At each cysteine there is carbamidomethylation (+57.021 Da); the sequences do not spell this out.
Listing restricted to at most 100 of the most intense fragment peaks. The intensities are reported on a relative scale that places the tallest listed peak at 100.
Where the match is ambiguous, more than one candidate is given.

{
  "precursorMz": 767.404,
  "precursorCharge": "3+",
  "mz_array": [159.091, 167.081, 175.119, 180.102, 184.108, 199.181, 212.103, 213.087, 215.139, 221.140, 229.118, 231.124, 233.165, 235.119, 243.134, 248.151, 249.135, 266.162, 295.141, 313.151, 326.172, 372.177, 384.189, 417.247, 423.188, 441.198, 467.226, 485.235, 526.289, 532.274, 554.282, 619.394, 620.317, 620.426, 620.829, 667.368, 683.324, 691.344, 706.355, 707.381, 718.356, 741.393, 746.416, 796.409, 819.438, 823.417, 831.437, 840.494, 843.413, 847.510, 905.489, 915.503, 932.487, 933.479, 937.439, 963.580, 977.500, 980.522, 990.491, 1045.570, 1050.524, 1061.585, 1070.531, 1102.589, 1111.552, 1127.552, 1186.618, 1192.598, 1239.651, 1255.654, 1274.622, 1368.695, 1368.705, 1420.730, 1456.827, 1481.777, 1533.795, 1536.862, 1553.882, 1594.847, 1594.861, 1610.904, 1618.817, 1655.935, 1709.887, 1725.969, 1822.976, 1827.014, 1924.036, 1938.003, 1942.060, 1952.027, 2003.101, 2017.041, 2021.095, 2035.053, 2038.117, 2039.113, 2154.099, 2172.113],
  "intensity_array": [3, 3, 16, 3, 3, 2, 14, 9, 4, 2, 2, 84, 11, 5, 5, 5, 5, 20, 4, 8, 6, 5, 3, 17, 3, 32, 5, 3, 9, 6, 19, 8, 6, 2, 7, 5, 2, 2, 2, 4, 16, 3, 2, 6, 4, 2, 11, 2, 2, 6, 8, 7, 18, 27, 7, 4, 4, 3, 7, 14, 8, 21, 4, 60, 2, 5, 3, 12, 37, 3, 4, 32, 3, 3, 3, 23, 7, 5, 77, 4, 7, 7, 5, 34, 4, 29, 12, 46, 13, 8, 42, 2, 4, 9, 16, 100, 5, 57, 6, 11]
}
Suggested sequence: KHPDLDIIEHGLTLWDLER (confident, 99%)
Monoisotopic mass: 2299.1961 Da
Matched intensity: 44%
Bond coverage: 17 of 18
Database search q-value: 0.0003
Source protein: Multifunctional 2-oxoglutarate metabolism enzyme (kgd, A0ABY3YYC2)
Protein's organism: Streptomyces rimosus
Order not fixed by the main ion series: L17-E18
Peak identities: y1 175.119; y3 417.247; y4 532.274; y5 718.356; y6 831.437; y7 932.487; y8 1045.570; y9 1102.589; y10 1239.651; y11 1368.695; y12 1481.777; y12^2 741.393; y13 1594.861; y14 1709.887; y15 1822.976; y16 1938.003; y17 2035.053; y18 2172.113; b2 266.162; b6 706.355; b7 819.438; b11 1255.654; y17-H2O 2017.041; y18-H2O 2154.099; b2-H2O 248.151; b2-NH3 249.135; b8-NH3 915.503; b16-H2O^2 933.479; internal-PDL 326.172; internal-PDLD 441.198; internal-PDLDI 554.282; internal-PDLDII 667.368; imm W 159.091

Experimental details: The sample derives from Streptomyces rimosus subsp. rimosus. Experimental condition: material: cells. The proteins were cleaved with trypsin. Acquisition instrument: Q Exactive HF. Fragments with a clear isotope pattern were recalculated as singly charged ions.